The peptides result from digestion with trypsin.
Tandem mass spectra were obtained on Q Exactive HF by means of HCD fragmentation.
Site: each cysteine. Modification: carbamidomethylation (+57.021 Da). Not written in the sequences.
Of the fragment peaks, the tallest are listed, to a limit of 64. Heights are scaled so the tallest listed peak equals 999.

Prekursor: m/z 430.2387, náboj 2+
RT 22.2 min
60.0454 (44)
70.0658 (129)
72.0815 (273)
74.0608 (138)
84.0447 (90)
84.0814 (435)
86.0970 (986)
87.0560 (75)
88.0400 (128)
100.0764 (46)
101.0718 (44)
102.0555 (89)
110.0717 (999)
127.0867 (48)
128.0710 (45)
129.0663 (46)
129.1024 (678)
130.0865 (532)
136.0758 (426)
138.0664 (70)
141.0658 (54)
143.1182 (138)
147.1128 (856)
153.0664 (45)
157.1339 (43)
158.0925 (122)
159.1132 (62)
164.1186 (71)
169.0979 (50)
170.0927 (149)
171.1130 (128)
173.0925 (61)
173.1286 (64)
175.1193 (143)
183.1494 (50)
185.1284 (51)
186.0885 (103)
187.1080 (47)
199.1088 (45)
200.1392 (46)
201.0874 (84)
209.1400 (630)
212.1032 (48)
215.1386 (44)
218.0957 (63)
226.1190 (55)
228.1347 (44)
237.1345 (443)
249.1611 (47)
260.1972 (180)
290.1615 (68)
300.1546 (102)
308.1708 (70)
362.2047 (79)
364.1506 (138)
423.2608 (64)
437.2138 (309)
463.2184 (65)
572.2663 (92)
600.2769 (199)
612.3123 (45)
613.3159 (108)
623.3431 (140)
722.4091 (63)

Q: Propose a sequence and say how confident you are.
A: {"HVAEYIK": 0.99}

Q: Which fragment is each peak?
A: Imm-H = 110.0717 | Imm-L/I = 86.0970 | y1 = 147.1128 | y1-H2O = 129.1024 | a2 = 209.1400 | y1-NH3 = 130.0865 | b2 = 237.1345 | Imm-K-NH3 = 84.0814 | Imm-Y = 136.0758 | b4 = 437.2138 | Imm-V = 72.0815 | b5 = 600.2769 | y2 = 260.1972 | y5 = 623.3431 | internal-AEY = 364.1506 | internal-VA-CO = 143.1182 | internal-VA = 171.1130 | internal-VAE = 300.1546 | Imm-E-H2O = 84.0447 | Imm-E = 102.0555 | internal-AE = 201.0874 | b3 = 308.1708 | b3-H2O = 290.1615 | internal-VAEY = 463.2184 | y3 = 423.2608 | y6 = 722.4091 | internal-AE-CO = 173.0925